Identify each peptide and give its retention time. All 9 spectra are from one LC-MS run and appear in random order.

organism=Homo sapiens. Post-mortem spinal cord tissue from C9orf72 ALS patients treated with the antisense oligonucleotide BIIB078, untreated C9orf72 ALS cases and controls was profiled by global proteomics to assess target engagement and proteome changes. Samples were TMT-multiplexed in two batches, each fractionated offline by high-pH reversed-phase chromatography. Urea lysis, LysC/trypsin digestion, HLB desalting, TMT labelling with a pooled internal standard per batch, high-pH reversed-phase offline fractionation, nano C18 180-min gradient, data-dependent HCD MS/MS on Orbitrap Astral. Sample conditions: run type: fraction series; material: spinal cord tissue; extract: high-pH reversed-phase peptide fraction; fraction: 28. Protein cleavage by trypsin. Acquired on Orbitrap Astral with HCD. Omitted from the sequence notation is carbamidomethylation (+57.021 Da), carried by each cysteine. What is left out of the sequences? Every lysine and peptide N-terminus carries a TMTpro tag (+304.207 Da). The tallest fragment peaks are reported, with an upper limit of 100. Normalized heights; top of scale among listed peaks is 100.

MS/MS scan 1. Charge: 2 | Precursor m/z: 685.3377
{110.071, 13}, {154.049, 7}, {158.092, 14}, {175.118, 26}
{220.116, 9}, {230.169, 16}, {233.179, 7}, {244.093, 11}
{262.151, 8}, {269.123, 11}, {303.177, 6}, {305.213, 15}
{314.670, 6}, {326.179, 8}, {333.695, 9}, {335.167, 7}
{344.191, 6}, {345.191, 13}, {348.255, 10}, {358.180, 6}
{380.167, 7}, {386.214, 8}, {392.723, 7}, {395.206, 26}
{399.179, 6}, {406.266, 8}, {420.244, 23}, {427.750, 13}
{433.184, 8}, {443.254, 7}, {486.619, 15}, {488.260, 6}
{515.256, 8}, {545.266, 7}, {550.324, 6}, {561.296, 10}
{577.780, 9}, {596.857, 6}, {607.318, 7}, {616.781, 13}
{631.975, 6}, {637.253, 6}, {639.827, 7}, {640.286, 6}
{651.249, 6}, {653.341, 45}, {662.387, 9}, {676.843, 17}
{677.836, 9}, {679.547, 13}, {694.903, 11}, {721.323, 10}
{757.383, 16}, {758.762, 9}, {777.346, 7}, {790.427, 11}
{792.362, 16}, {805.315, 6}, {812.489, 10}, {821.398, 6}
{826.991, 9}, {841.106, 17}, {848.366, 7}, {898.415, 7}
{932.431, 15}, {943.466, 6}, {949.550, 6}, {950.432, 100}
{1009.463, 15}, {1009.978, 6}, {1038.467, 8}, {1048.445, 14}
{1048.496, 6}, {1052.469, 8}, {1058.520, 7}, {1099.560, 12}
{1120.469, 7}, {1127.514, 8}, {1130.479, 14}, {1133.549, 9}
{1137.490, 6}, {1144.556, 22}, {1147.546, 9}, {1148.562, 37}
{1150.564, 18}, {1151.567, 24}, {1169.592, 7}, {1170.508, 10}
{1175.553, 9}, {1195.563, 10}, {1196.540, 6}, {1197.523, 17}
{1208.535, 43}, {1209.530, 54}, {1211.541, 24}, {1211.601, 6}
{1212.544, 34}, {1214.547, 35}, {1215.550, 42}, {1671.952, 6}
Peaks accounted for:
158.092  y1-NH3
175.118  y1
262.151  y2
305.213  intact tag
344.191  y3-NH3
420.244  b1
561.296  y5
721.323  y6
792.362  y7
932.431  y9-H2O
950.432  y9
1009.463  b7
1195.563  b9
Sequence: DGTACAEVSR
Conf.: 99%
Runners-up: none in contention
RT (min): 1.6

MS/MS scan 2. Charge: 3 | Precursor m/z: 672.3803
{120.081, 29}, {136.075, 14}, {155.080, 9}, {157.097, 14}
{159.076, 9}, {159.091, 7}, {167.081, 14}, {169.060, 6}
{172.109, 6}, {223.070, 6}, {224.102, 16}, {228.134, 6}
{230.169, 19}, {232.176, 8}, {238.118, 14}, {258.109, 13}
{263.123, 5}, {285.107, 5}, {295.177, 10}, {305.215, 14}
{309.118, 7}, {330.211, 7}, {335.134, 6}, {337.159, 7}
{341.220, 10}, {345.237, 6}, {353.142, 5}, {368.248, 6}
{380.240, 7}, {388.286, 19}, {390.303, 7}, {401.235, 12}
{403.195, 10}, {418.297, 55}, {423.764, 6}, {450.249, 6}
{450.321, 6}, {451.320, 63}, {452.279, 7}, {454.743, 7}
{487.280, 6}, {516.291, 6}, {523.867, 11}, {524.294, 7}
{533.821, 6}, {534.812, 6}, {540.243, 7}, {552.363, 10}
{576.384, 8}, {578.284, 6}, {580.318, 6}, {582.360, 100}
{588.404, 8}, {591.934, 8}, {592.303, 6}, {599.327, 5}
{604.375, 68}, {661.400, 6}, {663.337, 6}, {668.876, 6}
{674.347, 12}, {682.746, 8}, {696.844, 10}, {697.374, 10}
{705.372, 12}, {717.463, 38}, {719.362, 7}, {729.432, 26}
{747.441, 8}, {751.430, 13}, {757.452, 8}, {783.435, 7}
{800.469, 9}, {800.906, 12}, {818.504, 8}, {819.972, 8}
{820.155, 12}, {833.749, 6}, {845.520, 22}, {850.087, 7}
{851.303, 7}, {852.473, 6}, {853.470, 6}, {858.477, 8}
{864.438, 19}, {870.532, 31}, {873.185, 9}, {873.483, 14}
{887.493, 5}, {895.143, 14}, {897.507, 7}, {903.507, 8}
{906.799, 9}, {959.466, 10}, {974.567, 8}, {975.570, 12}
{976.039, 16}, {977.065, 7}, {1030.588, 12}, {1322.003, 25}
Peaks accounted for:
120.081  imm(F)
159.091  imm(W)
305.215  intact tag
390.303  a1
403.195  int. PSAF
418.297  b1
451.320  y1
576.384  a2
582.360  y2
604.375  b2
697.374  y10-H2O++
717.463  b3
729.432  y3
783.435  y4-NH3
800.469  y4
845.520  b4
887.493  y5
974.567  b5
Sequence: LWIQEGPSAFMK
Conf.: 99%
Runners-up: none in contention
RT (min): 13.1

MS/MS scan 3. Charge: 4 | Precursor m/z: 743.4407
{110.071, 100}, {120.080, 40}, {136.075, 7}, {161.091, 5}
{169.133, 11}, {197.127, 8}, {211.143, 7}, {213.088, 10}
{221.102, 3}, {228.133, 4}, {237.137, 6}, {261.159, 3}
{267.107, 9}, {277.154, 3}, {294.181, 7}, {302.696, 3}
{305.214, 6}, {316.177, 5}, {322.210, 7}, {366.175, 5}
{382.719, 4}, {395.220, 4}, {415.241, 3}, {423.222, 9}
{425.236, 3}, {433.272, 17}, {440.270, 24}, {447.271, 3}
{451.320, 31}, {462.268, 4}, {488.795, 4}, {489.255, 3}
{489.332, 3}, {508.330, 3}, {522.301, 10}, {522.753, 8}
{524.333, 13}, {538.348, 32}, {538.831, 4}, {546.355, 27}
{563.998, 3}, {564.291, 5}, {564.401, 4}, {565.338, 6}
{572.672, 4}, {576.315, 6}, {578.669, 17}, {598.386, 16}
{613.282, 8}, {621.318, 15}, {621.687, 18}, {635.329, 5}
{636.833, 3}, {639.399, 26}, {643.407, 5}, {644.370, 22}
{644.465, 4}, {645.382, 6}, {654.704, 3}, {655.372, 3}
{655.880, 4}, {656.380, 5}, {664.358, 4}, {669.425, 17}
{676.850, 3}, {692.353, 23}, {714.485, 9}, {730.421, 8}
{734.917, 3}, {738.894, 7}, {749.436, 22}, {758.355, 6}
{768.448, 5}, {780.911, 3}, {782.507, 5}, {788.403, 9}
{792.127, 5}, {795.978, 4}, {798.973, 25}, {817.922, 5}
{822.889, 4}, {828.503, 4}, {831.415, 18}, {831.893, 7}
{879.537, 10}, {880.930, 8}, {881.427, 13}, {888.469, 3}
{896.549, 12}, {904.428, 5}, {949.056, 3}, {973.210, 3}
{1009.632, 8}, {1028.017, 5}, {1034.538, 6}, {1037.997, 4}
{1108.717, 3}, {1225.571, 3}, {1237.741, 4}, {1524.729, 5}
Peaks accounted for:
110.071  imm(H)
120.080  imm(F)
169.133  int. PV-CO
197.127  int. PV
211.143  int. IP
213.088  int. PD
228.133  int. LN
267.107  int. HE
294.181  int. PVP
305.214  intact tag
366.175  int. VHE
423.222  int. PDPL
425.236  int. DPLV
433.272  b1
440.270  b5++
447.271  int. IPVH
451.320  y1
488.795  b6++
546.355  b2
576.315  int. PLVHE
578.669  b13+++
598.386  y2
621.687  b14+++
643.407  b3
644.370  b9++
654.704  b15+++
669.425  y3
730.421  b17+++
749.436  b11++
782.507  y4
798.973  b12++
879.537  b5
896.549  y5
1009.632  y6
1237.741  y8
Sequence: QIPVHPVPDPLVHEVLNLAFK
Conf.: 99%
Runners-up: none in contention
RT (min): 14.3

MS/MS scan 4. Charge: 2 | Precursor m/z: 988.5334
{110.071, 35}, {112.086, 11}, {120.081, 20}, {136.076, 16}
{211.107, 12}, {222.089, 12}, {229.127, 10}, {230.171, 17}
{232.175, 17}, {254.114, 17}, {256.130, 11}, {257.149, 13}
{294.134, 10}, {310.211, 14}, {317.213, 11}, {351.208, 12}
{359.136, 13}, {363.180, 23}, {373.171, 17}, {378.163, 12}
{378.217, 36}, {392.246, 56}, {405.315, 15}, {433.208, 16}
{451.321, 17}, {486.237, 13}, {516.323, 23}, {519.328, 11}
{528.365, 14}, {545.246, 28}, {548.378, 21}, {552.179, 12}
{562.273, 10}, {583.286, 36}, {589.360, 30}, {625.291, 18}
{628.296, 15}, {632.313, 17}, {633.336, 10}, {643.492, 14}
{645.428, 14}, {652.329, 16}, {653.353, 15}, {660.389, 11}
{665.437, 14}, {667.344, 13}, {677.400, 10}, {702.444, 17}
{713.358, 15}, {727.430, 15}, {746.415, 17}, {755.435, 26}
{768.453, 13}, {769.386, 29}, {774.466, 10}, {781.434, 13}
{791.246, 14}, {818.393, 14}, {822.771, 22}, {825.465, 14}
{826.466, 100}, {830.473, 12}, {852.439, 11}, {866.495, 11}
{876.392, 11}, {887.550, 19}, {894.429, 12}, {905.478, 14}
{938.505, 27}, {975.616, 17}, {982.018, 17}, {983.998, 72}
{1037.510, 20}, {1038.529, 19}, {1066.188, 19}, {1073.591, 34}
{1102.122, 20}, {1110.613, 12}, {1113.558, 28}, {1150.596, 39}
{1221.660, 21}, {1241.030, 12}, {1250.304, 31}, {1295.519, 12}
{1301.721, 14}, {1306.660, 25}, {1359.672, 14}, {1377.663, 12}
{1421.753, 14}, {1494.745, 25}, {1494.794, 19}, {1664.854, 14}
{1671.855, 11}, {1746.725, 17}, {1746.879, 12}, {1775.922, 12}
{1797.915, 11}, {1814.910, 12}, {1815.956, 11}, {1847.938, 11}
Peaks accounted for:
112.086  imm(R-NH3)
136.076  imm(Y)
363.180  y3
392.246  b1
545.246  y5-NH3
562.273  y5
727.430  a4
755.435  b4
826.466  b5
1037.510  y10
1150.596  y11
1221.660  y12
1301.721  b10
1421.753  y14
Sequence: SYTVAIAGYALAQMGR
Conf.: 99%
Runners-up: none in contention
RT (min): 12.7

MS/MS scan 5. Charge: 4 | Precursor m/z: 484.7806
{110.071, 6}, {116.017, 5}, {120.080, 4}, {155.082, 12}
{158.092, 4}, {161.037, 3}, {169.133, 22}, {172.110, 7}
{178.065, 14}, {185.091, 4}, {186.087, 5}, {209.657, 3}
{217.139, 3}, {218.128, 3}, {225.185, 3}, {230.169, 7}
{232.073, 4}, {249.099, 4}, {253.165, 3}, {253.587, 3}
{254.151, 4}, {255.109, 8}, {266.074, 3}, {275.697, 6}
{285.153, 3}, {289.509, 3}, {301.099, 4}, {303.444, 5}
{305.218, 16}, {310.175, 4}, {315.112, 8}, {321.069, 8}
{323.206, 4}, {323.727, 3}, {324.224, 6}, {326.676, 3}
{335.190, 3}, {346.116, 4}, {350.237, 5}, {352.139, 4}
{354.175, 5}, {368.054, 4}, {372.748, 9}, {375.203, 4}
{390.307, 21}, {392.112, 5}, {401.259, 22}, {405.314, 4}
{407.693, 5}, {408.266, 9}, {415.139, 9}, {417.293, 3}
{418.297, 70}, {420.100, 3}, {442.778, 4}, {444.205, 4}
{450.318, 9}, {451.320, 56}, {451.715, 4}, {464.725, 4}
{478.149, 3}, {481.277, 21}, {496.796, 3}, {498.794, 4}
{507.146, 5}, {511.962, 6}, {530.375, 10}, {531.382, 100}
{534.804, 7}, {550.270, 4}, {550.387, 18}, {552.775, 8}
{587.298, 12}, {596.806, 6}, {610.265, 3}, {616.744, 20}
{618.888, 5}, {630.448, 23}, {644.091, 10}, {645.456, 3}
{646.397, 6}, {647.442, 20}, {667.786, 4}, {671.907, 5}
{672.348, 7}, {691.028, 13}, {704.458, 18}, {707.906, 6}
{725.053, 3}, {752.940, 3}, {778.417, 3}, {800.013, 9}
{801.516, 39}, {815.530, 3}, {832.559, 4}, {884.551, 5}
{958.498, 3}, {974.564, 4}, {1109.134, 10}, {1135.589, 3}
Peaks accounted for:
155.082  int. PG
158.092  int. NA-CO
186.087  int. NA
232.073  int. AC
254.151  int. GPV
275.697  y2++
285.153  int. VNA
315.112  int. CPG
321.069  int. CC
324.224  y3++
346.116  int. NAC
390.307  a1
401.259  y5++
418.297  b1
451.320  y1
481.277  y6++
531.382  b2
550.387  y2
552.775  y7-NH3++
596.806  y8++
630.448  b3
647.442  y3
704.458  y4
801.516  y5
815.530  b5
1135.589  b7
Sequence: ILVNACCPGPVK
Conf.: 99%
Runners-up: none in contention
RT (min): 7.8

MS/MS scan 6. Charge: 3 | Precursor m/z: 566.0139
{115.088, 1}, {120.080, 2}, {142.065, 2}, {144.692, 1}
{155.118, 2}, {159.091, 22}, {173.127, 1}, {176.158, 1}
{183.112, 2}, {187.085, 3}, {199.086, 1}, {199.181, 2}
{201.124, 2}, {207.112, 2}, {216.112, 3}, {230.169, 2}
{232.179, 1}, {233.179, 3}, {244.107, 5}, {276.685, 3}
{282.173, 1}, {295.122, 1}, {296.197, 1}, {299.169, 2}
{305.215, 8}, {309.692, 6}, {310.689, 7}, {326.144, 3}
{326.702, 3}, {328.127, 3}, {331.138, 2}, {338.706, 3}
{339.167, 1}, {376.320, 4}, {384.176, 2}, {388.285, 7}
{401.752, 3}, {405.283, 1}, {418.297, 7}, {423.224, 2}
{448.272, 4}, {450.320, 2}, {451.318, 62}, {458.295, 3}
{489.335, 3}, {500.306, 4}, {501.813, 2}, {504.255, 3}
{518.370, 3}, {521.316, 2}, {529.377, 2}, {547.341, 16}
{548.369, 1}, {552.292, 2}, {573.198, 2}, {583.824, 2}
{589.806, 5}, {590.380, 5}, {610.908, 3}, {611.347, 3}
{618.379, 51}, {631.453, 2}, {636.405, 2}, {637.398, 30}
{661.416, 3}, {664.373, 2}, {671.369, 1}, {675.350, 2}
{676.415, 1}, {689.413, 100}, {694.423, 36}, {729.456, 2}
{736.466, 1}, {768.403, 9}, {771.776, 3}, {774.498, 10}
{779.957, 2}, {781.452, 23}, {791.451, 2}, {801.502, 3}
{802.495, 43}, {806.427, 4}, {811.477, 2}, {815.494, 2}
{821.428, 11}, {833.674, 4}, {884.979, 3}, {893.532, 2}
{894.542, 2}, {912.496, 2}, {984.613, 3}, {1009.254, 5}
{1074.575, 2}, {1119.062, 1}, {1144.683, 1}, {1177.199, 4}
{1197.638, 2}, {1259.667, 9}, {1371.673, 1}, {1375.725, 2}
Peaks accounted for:
159.091  imm(W)
173.127  int. LS-CO
183.112  int. LS-H2O
201.124  int. LS
216.112  int. GW-CO
244.107  int. GW
305.215  intact tag
310.689  y2-NH3++
331.138  int. SGW
418.297  b1
451.318  y1
547.341  b2
590.380  a3
618.379  b3
637.398  y2
661.416  a4
689.413  b4
694.423  y3
774.498  a5
781.452  y4
802.495  b5
894.542  y5
984.613  b7-H2O
Sequence: LEAAILSGWK
Conf.: 99%
Runners-up: none in contention
RT (min): 13.3

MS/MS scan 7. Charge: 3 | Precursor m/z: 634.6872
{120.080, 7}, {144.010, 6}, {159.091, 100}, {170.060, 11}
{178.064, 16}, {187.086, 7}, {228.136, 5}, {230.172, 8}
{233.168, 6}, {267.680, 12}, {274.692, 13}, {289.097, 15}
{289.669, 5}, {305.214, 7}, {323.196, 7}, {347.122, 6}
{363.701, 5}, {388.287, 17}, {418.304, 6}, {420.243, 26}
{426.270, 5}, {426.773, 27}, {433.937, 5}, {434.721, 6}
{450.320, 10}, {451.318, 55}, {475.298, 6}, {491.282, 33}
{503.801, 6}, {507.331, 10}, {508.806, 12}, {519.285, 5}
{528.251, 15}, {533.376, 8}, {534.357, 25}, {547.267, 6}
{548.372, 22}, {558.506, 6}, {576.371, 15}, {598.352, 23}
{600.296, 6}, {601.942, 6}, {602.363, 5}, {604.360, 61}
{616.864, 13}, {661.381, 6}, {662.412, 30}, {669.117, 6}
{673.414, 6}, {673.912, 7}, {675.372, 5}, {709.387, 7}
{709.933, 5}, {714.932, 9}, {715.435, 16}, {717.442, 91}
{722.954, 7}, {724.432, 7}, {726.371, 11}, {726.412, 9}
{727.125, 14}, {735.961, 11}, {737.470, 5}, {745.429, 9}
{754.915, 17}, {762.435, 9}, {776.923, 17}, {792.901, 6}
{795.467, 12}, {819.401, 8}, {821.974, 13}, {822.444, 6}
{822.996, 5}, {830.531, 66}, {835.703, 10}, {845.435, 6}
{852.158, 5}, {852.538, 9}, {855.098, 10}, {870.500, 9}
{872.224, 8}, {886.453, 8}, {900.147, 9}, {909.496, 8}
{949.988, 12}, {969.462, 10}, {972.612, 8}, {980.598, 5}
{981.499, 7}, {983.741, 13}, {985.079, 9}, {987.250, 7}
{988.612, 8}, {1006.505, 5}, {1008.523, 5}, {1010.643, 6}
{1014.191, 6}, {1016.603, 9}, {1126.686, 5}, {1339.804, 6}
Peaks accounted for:
159.091  imm(W)
305.214  intact tag
420.243  b1
451.318  y1
491.282  b2
528.251  y5-NH3++
534.357  y2-CH4SO
576.371  a3
598.352  y2
604.360  b3
662.412  y3-CH4SO
709.387  y3-NH3
717.442  b4
726.412  y3
822.444  y4-CH4SO
830.531  b5
886.453  y4
988.612  a6
1008.523  y5-CH4SO
1016.603  b6
Sequence: DALLLWCQM(ox)K
Conf.: 99%
Runners-up: none in contention
RT (min): 11.1

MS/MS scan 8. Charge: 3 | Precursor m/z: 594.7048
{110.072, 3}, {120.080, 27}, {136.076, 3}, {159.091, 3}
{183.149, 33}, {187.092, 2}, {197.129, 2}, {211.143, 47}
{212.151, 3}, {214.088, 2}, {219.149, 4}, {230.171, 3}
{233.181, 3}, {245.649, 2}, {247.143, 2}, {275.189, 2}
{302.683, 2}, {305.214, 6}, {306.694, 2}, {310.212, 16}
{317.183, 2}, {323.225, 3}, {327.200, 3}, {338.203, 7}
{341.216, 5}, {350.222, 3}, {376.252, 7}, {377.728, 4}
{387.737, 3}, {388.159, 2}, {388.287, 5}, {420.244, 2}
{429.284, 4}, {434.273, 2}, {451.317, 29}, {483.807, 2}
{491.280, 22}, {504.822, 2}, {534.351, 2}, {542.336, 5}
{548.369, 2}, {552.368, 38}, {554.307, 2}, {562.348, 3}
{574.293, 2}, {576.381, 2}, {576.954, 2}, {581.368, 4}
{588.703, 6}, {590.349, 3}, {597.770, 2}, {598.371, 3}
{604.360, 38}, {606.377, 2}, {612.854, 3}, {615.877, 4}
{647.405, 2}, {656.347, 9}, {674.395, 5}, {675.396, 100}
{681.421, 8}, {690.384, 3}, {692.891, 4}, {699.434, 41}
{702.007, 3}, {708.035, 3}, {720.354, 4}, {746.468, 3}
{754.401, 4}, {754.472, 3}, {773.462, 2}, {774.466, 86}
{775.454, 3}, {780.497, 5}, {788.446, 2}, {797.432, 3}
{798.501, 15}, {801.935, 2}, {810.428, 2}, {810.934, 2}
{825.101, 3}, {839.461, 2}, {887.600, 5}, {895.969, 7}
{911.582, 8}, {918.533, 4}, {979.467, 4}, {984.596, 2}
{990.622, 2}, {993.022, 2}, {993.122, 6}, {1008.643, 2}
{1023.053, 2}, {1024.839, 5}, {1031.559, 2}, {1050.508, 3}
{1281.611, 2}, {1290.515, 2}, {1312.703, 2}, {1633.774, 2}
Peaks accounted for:
120.080  imm(F)
183.149  int. PL-CO
197.129  int. VP
211.143  int. PL
219.149  int. VF-CO
247.143  int. VF
305.214  intact tag
310.212  int. VPL
341.216  y3-H2O++
350.222  y3++
376.252  b1
451.317  y1
491.280  b2
504.822  y6++
534.351  y2-H2O
552.368  y2
581.368  y8-NH3++
588.703  p-H2O+++
604.360  b3
647.405  a4
675.396  b4
681.421  y3-H2O
699.434  y3
746.468  a5
774.466  b5
780.497  y4-H2O
798.501  y4
911.582  y5
984.596  b7
990.622  y6-H2O
1008.643  y6
Sequence: ADIAVPLVFTK
Conf.: 99%
Runners-up: none in contention
RT (min): 13.3

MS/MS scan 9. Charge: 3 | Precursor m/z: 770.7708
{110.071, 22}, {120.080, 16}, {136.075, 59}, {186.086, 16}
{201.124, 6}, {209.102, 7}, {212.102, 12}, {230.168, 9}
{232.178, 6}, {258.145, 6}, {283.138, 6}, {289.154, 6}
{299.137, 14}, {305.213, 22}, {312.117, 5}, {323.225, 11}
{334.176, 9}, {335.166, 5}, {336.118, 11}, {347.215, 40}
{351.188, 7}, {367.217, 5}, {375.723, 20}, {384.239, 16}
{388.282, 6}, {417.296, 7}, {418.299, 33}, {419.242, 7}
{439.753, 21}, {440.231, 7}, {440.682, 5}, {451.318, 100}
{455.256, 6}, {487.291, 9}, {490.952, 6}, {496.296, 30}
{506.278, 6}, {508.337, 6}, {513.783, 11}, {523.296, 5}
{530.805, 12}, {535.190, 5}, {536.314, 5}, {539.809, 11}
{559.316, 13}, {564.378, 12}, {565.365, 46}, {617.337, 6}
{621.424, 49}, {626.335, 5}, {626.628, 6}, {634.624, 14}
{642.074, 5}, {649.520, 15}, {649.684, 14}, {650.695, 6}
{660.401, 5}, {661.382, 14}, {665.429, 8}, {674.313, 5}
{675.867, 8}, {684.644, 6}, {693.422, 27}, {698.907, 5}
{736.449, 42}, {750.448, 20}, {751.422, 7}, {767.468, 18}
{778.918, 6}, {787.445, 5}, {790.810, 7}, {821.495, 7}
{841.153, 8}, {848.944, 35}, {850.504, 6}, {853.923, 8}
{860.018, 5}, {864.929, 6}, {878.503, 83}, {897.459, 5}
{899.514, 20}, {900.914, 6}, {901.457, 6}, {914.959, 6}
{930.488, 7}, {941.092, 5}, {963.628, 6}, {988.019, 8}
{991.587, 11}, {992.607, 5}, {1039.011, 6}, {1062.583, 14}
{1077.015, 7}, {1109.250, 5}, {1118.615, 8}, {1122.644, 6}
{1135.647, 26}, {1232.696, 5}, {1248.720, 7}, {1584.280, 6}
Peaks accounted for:
120.080  imm(F)
136.075  imm(Y)
186.086  int. QG
201.124  int. LS
258.145  int. LSG
305.213  intact tag
334.176  int. GLY
336.118  int. YDG
418.299  b1
451.318  y1
565.365  b2
621.424  y3
665.429  a3
693.422  b3
736.449  y4
750.448  b4
850.504  a5
878.503  b5
899.514  y5
991.587  b6
1062.583  y6
1118.615  b8-NH3
1135.647  b8
1232.696  y8
1248.720  b9
Sequence: LFQGQLSGLYYDGLK
Conf.: 99%
Runners-up: none in contention
RT (min): 13.6